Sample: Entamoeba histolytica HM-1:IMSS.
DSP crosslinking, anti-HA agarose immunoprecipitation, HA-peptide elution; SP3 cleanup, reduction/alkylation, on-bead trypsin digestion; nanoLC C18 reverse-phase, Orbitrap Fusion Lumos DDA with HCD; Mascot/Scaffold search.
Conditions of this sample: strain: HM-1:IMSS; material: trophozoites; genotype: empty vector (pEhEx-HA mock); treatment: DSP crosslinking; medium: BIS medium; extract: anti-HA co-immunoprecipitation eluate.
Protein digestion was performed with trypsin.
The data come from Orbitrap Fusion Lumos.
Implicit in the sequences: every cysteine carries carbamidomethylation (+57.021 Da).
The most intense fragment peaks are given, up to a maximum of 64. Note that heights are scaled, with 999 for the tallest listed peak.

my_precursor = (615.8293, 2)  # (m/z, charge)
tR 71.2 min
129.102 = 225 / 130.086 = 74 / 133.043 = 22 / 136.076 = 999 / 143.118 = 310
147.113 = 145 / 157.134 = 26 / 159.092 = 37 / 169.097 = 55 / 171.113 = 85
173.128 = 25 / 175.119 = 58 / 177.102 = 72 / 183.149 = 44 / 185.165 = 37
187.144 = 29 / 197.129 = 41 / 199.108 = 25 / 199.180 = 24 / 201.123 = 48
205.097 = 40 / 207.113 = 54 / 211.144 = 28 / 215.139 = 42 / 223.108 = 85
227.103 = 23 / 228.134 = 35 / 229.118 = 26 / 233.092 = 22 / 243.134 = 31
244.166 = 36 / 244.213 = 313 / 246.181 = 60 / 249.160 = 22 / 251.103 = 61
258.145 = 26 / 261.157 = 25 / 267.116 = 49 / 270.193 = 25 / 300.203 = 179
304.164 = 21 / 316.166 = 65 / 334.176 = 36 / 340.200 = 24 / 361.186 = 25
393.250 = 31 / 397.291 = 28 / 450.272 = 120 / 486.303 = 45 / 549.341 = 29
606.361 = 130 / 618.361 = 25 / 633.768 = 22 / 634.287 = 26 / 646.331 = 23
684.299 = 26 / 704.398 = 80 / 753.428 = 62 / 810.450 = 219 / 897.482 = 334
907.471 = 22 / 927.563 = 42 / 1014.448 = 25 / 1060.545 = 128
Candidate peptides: {"GLYSGFGVGFVK": "secure"}
Modifications: none
Chemical formula: C60H87N13O15
Mass error: -0.3 ppm
Share of listed intensity explained: 66%
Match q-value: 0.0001
Protein match: Mitochondrial carrier protein, putative (EHI_095150, C4M4S8)
Species: Entamoeba histolytica
Fragment annotation: y1-H2O = 129.102, y1-NH3 = 130.086, immonium Y = 136.076, a2 = 143.118, y1 = 147.113, b2 = 171.113, int. GF-CO = 177.102, int. GF = 205.097, int. YS-CO = 223.108, int. YS-H2O = 233.092, y2 = 246.181, int. YS = 251.103, int. FGV = 304.164, b3-H2O = 316.166, b3 = 334.176, int. GFGV = 361.186, y3 = 393.250, y4 = 450.272, y5 = 549.341, y6 = 606.361, y7 = 753.428, y8 = 810.450, y9 = 897.482, y10 = 1060.545